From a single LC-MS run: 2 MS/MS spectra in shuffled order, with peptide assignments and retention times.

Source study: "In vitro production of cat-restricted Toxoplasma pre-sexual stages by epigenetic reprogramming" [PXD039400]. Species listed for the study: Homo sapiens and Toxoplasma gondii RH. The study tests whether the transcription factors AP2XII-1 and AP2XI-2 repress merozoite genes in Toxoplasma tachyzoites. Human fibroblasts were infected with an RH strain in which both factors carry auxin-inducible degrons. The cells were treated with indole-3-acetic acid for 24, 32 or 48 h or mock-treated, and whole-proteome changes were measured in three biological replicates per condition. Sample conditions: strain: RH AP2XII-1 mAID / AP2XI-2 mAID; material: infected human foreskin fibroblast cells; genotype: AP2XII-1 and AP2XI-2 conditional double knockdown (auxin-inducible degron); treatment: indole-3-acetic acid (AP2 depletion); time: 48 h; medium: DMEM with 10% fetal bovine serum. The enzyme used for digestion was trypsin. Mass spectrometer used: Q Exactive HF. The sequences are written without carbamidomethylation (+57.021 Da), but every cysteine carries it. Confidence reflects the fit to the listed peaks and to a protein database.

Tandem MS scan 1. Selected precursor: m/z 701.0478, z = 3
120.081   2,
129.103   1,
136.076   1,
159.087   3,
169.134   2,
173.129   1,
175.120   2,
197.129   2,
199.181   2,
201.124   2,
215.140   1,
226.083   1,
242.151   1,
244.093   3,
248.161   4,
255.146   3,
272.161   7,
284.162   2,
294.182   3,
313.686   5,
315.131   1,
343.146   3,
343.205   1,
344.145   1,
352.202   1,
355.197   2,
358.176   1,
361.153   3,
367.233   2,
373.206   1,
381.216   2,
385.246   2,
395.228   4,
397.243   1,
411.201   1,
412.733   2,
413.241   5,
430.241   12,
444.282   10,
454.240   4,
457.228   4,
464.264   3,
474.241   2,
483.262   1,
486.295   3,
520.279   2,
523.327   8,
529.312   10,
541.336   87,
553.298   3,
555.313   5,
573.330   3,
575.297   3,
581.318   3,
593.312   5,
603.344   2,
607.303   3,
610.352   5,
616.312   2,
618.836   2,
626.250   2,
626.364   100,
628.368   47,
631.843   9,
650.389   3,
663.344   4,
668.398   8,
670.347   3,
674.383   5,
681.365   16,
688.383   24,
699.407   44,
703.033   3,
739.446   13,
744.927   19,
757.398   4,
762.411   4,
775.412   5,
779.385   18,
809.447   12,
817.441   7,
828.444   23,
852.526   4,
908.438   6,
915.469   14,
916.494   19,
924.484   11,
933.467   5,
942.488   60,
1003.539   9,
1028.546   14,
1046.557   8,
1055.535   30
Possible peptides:
1. TGILTSLCSLLNEASPPVTK - near certain
Fragment ions: y5+ = 541.336, y9+ = 942.488, y6+ = 628.368, y7+ = 699.407, y8+ = 828.444, b10-H2O+ = 1028.546, b9-H2O+ = 915.469, y9-H2O+ = 924.484, y4+ = 444.282, b7-H2O+ = 668.398, b10+ = 1046.557, y5-H2O+ = 523.327, b3+ = 272.161, b6-H2O+ = 555.313, y6-H2O+ = 610.352, b9+ = 933.467, internal PPVT = 395.228, y2+ = 248.161, internal SLC-H2O = 343.146, internal PPV = 294.182, b6+ = 573.330, internal SLC = 361.153, internal NE = 244.093, b5+ = 486.295, b4+ = 385.246, internal PV = 197.129, internal PV-CO = 169.134, internal SL = 201.124, internal SPPV = 381.216, internal LCSL = 474.241, b4-H2O+ = 367.233, internal NE-H2O = 226.083, internal LT = 215.140, internal NEA = 315.131, y1-H2O+ = 129.103, internal SL-CO = 173.129
Retention time: 318.1 min

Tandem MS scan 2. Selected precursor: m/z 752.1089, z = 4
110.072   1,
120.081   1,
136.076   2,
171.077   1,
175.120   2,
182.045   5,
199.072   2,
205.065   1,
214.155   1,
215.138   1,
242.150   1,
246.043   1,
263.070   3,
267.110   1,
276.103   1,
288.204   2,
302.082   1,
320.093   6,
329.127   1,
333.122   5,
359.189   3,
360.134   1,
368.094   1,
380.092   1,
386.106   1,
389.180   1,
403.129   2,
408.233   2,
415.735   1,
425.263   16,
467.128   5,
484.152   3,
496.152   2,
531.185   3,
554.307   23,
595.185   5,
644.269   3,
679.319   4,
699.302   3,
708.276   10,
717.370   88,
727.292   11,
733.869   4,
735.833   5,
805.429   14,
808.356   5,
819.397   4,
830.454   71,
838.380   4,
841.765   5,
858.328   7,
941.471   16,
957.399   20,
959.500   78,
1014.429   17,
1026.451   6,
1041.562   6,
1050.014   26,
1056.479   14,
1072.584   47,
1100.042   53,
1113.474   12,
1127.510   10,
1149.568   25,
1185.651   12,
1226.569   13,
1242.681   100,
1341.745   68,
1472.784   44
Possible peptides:
1. DM[+15.9949]GM[+15.9949]QIVTEETEHMVGLLELYEHLR - near certain
Fragment ions: y10+ = 1242.681, y5+ = 717.370, y7+ = 959.500, y6+ = 830.454, y11+ = 1341.745, y18++ = 1100.042, y8+ = 1072.584, y12+ = 1472.784, y19++ = 1149.568, y4+ = 554.307, y3+ = 425.263, y13++ = 805.429, b21++ = 1226.569, y9+ = 1185.651, b6+ = 708.276, b3+ = 320.093, b5+ = 595.185, internal GM[+15.9949]Q = 333.122, b4+ = 467.128, b6-CH4SO+ = 644.269, b5-CH4SO+ = 531.185, b2+ = 263.070, y5++ = 359.189, y2+ = 288.204, immonium Y = 136.076, y1+ = 175.120, b2-CH4SO+ = 199.072, y3-NH3+ = 408.233, b4-CH4SO+ = 403.129, internal M[+15.9949]G = 205.065, internal M[+15.9949]Q = 276.103, internal QI-CO = 214.155, y6++ = 415.735, b3-H2O+ = 302.082, immonium H = 110.072, internal QI = 242.150, internal EH = 267.110
Retention time: 356.7 min